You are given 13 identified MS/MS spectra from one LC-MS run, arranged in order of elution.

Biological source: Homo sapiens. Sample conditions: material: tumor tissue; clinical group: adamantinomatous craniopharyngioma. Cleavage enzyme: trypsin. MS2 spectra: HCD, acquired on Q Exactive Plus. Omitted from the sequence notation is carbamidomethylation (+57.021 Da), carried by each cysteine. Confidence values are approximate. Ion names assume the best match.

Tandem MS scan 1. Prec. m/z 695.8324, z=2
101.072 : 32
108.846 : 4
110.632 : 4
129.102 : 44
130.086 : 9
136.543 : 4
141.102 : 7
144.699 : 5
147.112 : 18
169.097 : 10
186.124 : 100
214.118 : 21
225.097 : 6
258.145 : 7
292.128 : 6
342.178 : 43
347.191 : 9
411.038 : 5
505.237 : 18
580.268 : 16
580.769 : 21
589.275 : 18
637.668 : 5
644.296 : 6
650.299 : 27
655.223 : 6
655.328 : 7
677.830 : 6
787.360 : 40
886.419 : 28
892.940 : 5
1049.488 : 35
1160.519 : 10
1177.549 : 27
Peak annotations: 101.072 imm. Q, 129.102 y1-H2O, 130.086 y1-NH3, 147.112 y1, 186.124 a2, 214.118 b2, 225.097 int. HS, 258.145 y2-H2O, 292.128 int. QY, 342.178 b3, 347.191 y3, 505.237 b4, 580.268 y10-H2O²⁺, 580.769 y10-NH3²⁺, 589.275 y10²⁺, 650.299 y6, 787.360 y7, 886.419 y8, 1049.488 y9, 1160.519 y10-NH3, 1177.549 y10
Top candidate: NVQYVHSSEAEK
P(correct): 0.99
Mods: none
Bonds covered: 7 of 11
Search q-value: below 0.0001
Stretches of unproven order: N1-V2, S7-E9, A10-E11

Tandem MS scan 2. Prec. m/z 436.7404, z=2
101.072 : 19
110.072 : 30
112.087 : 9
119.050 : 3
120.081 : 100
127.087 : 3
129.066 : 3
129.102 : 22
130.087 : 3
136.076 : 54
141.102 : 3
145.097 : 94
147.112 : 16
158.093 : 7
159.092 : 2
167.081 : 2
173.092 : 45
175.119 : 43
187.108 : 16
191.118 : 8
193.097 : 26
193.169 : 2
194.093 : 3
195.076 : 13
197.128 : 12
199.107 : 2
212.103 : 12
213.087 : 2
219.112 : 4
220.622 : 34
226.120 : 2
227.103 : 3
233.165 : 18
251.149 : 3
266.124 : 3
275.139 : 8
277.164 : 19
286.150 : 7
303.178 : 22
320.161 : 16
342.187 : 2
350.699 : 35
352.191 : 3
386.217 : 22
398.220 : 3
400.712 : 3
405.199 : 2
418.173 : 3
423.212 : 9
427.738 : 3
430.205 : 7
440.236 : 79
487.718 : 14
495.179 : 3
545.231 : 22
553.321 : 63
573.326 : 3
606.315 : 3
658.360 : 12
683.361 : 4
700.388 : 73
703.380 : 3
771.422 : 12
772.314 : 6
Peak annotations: 101.072 imm. Q, 110.072 imm. H, 112.087 imm. R-NH3, 120.081 imm. F, 145.097 a2, 158.093 y1-NH3, 173.092 b2, 175.119 y1, 191.118 int. AF-CO, 219.112 int. AF, 251.149 int. LH, 266.124 int. HQ, 277.164 y4²⁺, 286.150 y2-NH3, 303.178 y2, 320.161 b3, 342.187 y5-NH3²⁺, 350.699 y5²⁺, 386.217 y6²⁺, 398.220 int. FLH, 423.212 y3-NH3, 427.738 p-H2O²⁺, 440.236 y3, 553.321 y4, 683.361 y5-NH3, 700.388 y5, 771.422 y6
Top candidate: TAFLHQR
P(correct): 0.99
Mods: none
Bonds covered: 6 of 6
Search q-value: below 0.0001
Stretches of unproven order: none

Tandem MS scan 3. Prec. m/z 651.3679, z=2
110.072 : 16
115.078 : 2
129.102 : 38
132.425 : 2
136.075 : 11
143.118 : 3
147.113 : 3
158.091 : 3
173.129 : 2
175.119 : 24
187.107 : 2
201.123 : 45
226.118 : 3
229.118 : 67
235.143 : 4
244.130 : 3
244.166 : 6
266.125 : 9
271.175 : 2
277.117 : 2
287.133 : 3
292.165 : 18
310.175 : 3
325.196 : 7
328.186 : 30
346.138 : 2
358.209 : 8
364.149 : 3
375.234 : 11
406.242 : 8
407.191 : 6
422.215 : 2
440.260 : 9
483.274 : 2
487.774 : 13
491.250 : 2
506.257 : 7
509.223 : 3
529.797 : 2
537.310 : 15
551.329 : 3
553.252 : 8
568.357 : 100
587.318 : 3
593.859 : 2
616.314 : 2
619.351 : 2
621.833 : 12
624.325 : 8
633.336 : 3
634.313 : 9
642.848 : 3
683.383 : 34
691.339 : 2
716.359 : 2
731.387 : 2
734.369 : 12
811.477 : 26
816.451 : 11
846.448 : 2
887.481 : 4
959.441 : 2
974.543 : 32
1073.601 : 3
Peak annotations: 129.102 y1-H2O, 136.075 imm. Y, 147.113 y1, 201.123 a2, 229.118 b2, 244.130 int. KD, 244.166 y2, 292.165 int. YK, 310.175 b5²⁺, 325.196 int. PAR, 328.186 b3, 406.242 y7²⁺, 407.191 int. YKD, 487.774 y8²⁺, 491.250 b4, 506.257 int. VYKD, 537.310 y9²⁺, 551.329 y5-NH3, 568.357 y5, 619.351 b5, 642.848 p-NH3²⁺, 683.383 y6, 716.359 b6-H2O, 734.369 b6, 811.477 y7, 974.543 y8, 1073.601 y9
Top candidate: DLVYKDPARPK
P(correct): 0.90
Mods: none
Bonds covered: 7 of 10
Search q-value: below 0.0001
Stretches of unproven order: D1-L2, P7-R9

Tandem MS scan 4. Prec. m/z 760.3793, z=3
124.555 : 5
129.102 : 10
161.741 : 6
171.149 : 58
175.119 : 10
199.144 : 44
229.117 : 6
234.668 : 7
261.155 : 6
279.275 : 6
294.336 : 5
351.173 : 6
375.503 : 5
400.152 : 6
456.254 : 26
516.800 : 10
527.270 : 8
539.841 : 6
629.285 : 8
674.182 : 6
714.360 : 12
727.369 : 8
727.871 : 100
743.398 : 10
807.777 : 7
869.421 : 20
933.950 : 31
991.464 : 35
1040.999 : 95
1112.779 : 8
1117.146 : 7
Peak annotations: 171.149 a2, 175.119 y1, 199.144 b2, 229.117 int. EV, 456.254 y4, 527.270 y9²⁺, 727.369 b7, 933.950 y16²⁺, 991.464 y17²⁺, 1040.999 y18²⁺
Top candidate: VVVDEGQDREVPEENKPPSR
P(correct): 0.90
Mods: none
Bonds covered: 7 of 19
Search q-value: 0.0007
Stretches of unproven order: E5-Q7, D8-V11, P12-K16, P17-S19

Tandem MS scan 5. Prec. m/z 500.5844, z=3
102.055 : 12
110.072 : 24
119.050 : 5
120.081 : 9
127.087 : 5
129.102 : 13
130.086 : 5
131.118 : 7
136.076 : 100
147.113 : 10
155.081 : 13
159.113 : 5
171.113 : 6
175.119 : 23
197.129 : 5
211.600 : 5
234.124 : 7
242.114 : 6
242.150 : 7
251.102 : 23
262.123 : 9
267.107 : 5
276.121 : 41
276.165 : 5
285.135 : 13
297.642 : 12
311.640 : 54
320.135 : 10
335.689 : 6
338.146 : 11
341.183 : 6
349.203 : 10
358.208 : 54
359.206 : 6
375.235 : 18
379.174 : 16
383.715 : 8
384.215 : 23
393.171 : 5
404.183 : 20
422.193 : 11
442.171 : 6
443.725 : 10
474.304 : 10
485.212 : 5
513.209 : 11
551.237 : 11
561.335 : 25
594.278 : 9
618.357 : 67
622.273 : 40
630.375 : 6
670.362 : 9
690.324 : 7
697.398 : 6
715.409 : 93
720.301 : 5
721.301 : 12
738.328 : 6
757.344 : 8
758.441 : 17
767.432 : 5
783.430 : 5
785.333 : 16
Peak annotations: 102.055 imm. E, 110.072 imm. H, 120.081 imm. F, 127.087 int. PG-CO, 136.076 imm. Y, 155.081 int. PG, 175.119 y1, 211.600 b3²⁺, 242.114 int. PGS, 267.107 int. HE, 276.121 b4²⁺, 276.165 y2, 285.135 b2, 311.640 b5²⁺, 320.135 int. HEA-H2O, 338.146 int. HEA, 341.183 int. PGSV, 349.203 y7-H2O²⁺, 358.208 y7²⁺, 375.235 y3, 393.171 b6²⁺, 404.183 b3-H2O, 422.193 b3, 474.304 y4, 485.212 int. FHEA, 551.237 b4, 561.335 y5, 594.278 a5, 618.357 y6, 622.273 b5, 697.398 y7-H2O, 715.409 y7, 757.344 a6, 785.333 b6
Top candidate: HFHEAYPGSVVTR
P(correct): 0.99
Mods: none
Bonds covered: 11 of 12
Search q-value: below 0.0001
Stretches of unproven order: H1-F2

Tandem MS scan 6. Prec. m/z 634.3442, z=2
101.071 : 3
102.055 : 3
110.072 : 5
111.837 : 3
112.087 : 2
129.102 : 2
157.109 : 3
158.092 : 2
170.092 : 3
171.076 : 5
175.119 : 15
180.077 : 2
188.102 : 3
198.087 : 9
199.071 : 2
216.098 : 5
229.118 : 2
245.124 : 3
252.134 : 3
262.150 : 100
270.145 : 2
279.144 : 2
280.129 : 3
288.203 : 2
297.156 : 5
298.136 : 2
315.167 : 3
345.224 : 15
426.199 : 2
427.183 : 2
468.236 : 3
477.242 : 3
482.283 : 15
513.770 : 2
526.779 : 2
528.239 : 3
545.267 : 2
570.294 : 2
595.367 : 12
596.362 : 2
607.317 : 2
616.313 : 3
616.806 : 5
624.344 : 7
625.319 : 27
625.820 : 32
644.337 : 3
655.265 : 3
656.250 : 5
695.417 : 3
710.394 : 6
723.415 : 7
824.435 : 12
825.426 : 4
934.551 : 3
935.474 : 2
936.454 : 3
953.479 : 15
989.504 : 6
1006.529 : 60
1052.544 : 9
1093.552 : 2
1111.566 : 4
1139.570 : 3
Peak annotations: 102.055 imm. E, 112.087 imm. R-NH3, 157.109 y1-H2O, 158.092 y1-NH3, 175.119 y1, 229.118 int. EV, 245.124 y2-NH3, 262.150 y2, 528.239 y5-NH3, 545.267 y5, 607.317 b6-NH3, 624.344 b6, 625.820 p-NH3²⁺, 644.337 y6, 695.417 a7, 723.415 b7, 989.504 b10-NH3, 1006.529 b10, 1093.552 b11, 1111.566 y11
Top candidate: RAGPLEVPADSR
P(correct): 0.90
Mods: none
Bonds covered: 5 of 11
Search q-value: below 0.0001
Stretches of unproven order: A2-E6, P8-D10

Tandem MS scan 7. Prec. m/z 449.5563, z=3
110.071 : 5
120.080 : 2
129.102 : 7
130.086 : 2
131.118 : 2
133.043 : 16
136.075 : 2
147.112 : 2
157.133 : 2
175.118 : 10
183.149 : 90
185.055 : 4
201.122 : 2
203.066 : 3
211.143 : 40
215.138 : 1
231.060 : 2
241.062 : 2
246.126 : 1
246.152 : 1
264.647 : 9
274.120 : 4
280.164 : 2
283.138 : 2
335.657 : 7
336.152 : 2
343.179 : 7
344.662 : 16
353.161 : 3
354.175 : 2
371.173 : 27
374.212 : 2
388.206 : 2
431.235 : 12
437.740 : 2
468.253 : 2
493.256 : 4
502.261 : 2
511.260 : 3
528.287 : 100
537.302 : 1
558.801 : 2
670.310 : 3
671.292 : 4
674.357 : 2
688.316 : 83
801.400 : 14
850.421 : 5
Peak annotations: 110.071 imm. H, 120.080 imm. F, 129.102 y1-H2O, 130.086 y1-NH3, 147.112 y1, 203.066 a2, 231.060 b2, 437.740 y7²⁺, 493.256 y8-H2O²⁺, 502.261 y8²⁺, 537.302 y4, 558.801 y9²⁺, 674.357 y5
Top candidate: DDIESLHDKFK
P(correct): 0.90
Mods: none
Bonds covered: 6 of 10
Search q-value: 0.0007
Stretches of unproven order: S5-L6, D8-F10

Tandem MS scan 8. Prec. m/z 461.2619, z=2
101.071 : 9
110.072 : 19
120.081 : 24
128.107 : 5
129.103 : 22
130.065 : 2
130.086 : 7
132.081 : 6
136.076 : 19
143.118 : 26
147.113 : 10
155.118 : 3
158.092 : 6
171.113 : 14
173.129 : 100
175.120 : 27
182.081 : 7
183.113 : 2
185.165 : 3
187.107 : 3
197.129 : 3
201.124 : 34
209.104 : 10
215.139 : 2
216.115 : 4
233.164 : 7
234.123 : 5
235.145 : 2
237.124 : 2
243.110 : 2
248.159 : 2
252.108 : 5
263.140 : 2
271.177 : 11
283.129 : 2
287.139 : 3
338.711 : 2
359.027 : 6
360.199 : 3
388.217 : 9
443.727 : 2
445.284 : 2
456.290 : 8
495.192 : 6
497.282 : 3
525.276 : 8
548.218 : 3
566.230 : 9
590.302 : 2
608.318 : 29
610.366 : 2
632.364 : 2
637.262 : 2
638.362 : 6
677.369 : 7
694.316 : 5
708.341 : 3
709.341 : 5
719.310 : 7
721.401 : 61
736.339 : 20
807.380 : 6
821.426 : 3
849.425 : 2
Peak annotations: 120.081 imm. F, 158.092 y1-NH3, 173.129 a2, 175.120 y1, 183.113 b2-H2O, 201.124 b2, 360.199 y3, 590.302 y5-H2O, 608.318 y5, 721.401 y6
Top candidate: TVLFTNAR
P(correct): 0.95
Mods: none
Bonds covered: 4 of 7
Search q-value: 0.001
Stretches of unproven order: T1-V2, F4-T5, N6-A7

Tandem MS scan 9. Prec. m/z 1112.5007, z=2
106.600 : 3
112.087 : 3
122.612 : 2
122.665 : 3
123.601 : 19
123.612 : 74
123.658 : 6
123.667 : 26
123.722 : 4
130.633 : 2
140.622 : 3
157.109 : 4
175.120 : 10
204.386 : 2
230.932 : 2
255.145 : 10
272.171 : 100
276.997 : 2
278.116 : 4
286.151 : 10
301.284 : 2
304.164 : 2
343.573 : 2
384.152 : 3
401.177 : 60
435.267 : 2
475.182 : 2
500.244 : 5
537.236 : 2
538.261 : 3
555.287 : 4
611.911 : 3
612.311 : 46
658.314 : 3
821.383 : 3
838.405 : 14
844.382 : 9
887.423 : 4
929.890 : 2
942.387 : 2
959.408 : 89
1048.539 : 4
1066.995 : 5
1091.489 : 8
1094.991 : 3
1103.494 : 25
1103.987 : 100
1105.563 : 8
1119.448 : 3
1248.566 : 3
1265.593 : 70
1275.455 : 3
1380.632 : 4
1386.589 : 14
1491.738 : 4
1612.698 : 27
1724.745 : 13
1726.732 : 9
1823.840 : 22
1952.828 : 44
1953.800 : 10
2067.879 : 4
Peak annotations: 112.087 imm. R-NH3, 157.109 y1-H2O, 175.120 y1, 255.145 y2-NH3, 272.171 y2, 286.151 b2, 384.152 b3-NH3, 401.177 b3, 500.244 b4, 538.261 y5-NH3, 555.287 y5, 612.311 y6, 658.314 b6, 821.383 y8-NH3, 838.405 y8, 844.382 b8, 942.387 b9-NH3, 959.408 b9, 1048.539 y10, 1103.494 p-H2O²⁺, 1103.987 p-NH3²⁺, 1105.563 y11, 1119.448 b10, 1248.566 y12-NH3, 1265.593 y12, 1380.632 y13, 1386.589 b13, 1612.698 b15, 1724.745 y17, 1726.732 b17, 1823.840 y18, 1952.828 b19, 2067.879 y20
Top candidate: REDVSAGEDCGPLPEGGPEPR
P(correct): 0.99
Mods: only the fixed ones
Bonds covered: 15 of 20
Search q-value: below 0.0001
Stretches of unproven order: S5-A6, G7-E8, P12-L13, P14-E15, P18-E19

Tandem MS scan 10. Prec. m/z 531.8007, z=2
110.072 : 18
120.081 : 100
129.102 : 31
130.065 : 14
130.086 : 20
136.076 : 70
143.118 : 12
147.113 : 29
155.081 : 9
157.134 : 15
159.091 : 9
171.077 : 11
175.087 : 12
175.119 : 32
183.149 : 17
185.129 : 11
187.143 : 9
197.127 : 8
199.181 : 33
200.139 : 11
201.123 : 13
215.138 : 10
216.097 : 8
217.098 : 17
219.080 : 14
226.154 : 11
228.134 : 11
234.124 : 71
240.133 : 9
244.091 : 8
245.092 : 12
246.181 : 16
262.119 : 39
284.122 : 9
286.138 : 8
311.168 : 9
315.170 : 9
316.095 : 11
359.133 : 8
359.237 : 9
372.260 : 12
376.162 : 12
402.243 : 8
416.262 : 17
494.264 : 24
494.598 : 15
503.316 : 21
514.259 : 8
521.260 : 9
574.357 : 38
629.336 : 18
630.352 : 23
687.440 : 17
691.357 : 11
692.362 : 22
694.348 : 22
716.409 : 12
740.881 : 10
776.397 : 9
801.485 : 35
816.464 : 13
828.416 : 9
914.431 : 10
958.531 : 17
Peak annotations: 120.081 imm. F, 129.102 y1-H2O, 130.086 y1-NH3, 147.113 y1, 234.124 a2, 245.092 b2-NH3, 246.181 y2, 262.119 b2, 359.133 b3-NH3, 376.162 b3, 503.316 y5, 574.357 y6, 687.440 y7, 801.485 y8
Top candidate: NFNIAGTVVK
P(correct): 0.99
Mods: none
Bonds covered: 6 of 9
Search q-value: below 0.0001
Stretches of unproven order: N1-F2, G6-V8

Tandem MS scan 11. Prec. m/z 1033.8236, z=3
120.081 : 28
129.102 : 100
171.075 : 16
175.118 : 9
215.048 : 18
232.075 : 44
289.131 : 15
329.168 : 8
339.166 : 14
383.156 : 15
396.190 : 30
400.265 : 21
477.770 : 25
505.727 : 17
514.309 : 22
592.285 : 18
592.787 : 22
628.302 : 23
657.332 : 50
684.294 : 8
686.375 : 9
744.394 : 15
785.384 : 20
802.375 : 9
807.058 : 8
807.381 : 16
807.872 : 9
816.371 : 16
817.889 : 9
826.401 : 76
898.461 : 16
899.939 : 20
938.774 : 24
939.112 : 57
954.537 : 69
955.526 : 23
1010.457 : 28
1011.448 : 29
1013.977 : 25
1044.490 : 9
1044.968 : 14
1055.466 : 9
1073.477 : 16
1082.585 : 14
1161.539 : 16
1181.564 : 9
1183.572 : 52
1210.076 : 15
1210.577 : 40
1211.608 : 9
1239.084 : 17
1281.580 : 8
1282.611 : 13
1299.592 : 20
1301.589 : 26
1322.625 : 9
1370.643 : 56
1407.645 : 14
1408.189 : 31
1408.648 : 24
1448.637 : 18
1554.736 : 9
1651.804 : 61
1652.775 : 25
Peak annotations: 120.081 imm. F, 129.102 y1-H2O, 232.075 b2, 400.265 y3, 477.770 y8²⁺, 514.309 y4, 744.394 y6, 817.889 y15-NH3²⁺, 826.401 y15²⁺, 899.939 y16²⁺, 954.537 y8, 1013.977 y18²⁺, 1055.466 b10-H2O, 1073.477 b10, 1082.585 y9, 1301.589 b12, 1370.643 y25²⁺, 1448.637 b13, 1554.736 y14, 1651.804 y15
Top candidate: ACKPDLSAETPMFPGNGDEQPLTENPRK
P(correct): 0.90
Mods: only the fixed ones
Bonds covered: 11 of 27
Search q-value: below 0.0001
Stretches of unproven order: A1-C2, P4-T10, P11-M12, G15-E19, P21-L22, T23-E24, P26-K28

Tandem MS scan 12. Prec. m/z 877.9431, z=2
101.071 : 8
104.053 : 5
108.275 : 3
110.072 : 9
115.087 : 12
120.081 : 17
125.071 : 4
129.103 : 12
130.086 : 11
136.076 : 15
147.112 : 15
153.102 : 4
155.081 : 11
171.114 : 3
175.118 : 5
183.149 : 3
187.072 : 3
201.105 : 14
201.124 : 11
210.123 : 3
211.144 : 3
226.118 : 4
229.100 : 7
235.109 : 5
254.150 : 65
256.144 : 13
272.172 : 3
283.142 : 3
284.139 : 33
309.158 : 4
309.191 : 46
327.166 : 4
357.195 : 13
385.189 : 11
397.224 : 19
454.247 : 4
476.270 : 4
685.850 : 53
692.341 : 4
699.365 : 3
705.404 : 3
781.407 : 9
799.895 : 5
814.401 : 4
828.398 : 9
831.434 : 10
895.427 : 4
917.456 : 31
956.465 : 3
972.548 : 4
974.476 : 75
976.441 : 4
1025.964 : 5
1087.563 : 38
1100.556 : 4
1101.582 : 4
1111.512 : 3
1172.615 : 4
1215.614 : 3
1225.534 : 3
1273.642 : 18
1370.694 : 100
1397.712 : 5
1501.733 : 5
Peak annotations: 101.071 imm. Q, 104.053 imm. M, 129.103 a2, 130.086 y1-NH3, 147.112 y1, 155.081 int. GP, 171.114 int. LG, 201.105 int. PM-CO, 201.124 int. SI, 226.118 int. PQ, 229.100 int. PM, 254.150 b3, 256.144 int. PW-CO, 284.139 int. PW, 309.158 int. PQT-H2O, 327.166 int. PQT, 357.195 a4, 385.189 b4, 397.224 int. PWL, 454.247 int. PWLG, 476.270 y4, 685.850 y12²⁺, 692.341 y6, 781.407 b7, 799.895 y14²⁺, 917.456 y8, 956.465 y9-H2O, 974.476 y9, 1087.563 y10, 1273.642 y11, 1370.694 y12, 1501.733 y13
Top candidate: VGPMPWLGPQTDESIK
P(correct): 0.99
Mods: none
Bonds covered: 10 of 15
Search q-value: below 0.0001
Stretches of unproven order: V1-G2, P9-Q10, T11-D12, E13-I15

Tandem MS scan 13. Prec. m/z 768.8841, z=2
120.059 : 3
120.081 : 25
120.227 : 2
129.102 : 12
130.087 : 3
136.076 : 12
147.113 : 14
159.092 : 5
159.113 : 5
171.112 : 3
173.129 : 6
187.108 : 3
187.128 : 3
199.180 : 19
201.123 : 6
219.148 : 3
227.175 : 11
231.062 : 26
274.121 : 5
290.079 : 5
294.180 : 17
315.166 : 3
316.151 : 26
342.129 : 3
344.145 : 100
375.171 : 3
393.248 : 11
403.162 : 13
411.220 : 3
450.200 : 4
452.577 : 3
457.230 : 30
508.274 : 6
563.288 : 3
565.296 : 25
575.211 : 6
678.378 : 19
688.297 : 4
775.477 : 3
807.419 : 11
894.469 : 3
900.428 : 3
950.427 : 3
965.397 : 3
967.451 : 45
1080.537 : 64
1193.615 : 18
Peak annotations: 120.081 imm. F, 129.102 y1-H2O, 130.087 y1-NH3, 147.113 y1, 171.112 int. IG, 199.180 int. II-CO, 227.175 int. II, 231.062 b2, 274.121 int. IC, 290.079 int. CE, 294.180 y2, 316.151 a3, 344.145 b3, 393.248 y3, 403.162 int. ICE, 457.230 b4, 508.274 y4, 565.296 y5, 678.378 y6, 807.419 y7, 950.427 y8-NH3, 967.451 y8, 1080.537 y9, 1193.615 y10
Top candidate: DDIIICEIGDVFK
P(correct): 0.99
Mods: only the fixed ones
Bonds covered: 11 of 12
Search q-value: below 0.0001
Stretches of unproven order: none